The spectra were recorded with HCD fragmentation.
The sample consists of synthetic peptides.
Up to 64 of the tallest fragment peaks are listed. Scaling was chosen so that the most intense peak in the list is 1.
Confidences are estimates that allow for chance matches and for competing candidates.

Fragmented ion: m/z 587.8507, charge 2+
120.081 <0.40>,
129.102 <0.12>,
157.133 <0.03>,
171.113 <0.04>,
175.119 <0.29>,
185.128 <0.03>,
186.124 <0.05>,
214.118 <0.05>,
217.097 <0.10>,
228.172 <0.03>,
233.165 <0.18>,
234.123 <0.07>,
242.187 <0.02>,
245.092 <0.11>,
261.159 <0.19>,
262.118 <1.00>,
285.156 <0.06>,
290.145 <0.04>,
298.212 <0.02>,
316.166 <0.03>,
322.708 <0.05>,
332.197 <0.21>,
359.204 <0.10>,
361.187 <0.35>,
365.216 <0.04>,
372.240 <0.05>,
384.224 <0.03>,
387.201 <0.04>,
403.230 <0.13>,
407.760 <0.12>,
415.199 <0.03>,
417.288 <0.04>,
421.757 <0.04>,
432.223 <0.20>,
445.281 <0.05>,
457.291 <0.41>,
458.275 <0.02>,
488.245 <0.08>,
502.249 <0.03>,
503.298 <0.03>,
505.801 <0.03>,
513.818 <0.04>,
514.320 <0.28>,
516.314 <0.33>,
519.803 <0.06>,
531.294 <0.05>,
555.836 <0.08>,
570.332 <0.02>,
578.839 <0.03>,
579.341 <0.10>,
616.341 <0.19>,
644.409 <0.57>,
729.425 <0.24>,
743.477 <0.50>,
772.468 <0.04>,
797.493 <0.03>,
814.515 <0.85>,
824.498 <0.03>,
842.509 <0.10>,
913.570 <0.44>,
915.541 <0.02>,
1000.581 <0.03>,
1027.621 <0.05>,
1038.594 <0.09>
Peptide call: FNVAVKIIDR (confidence 99%)
Modified residues: none
Formula: C54H91N15O14
Calculated mass: 1173.6870 Da
Precursor mass error: -0.1 ppm
Explained intensity: 71%
Cleavages seen: 9 of 9
Precursor neutral mass: 1173.687 Da
Annotated peaks:
175.119	y1
290.145	y2
403.230	y3
516.314	y4
644.409	y5
322.708	y5 2+
743.477	y6
372.240	y6 2+
814.515	y7
407.760	y7 2+
457.291	y8 2+
1027.621	y9
514.320	y9 2+
262.118	b2
361.187	b3
432.223	b4
531.294	b5
772.468	b7
1000.581	b9
797.493	y7-NH3
505.801	y9-NH3 2+
245.092	b2-NH3
415.199	b4-NH3
234.123	a2
503.298	a5
578.839	p-H2O 2+
579.341	p-NH3 2+
171.113	int VA
186.124	int NV-CO
214.118	int NV
228.172	int VK
242.187	int KI
285.156	int NVA
384.224	int NVAV
120.081	immonium F